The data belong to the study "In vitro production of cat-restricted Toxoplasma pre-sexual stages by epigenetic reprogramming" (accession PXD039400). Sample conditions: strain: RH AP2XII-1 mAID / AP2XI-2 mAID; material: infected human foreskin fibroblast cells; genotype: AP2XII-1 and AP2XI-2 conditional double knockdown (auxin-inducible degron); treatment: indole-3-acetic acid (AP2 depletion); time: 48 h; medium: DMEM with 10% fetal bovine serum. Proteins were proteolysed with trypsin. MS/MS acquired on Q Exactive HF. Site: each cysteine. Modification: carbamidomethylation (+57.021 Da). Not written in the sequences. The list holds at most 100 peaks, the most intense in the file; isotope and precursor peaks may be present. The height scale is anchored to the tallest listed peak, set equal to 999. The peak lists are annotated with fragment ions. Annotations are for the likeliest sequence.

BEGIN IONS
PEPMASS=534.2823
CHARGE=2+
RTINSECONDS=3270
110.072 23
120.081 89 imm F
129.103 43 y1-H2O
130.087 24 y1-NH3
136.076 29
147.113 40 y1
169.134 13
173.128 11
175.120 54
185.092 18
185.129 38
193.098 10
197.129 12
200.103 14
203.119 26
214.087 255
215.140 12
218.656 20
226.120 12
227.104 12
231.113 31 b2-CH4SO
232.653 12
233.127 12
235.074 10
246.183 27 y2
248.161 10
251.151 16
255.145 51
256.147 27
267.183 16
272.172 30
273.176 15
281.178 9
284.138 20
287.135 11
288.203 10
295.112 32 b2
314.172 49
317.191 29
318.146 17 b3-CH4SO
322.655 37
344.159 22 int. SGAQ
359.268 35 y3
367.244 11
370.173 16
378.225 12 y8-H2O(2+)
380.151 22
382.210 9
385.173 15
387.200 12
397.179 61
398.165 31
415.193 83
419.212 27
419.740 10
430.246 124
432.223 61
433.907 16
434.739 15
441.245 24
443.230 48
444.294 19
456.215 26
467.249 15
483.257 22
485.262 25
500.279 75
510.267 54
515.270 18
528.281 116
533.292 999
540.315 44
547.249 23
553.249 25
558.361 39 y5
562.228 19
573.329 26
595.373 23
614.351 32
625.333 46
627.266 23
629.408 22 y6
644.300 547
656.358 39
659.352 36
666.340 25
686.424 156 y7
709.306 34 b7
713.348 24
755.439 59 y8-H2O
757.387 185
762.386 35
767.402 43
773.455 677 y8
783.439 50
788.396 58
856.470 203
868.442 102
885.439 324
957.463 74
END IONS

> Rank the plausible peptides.
FM[Oxidation]SGAQALVK, probability 99%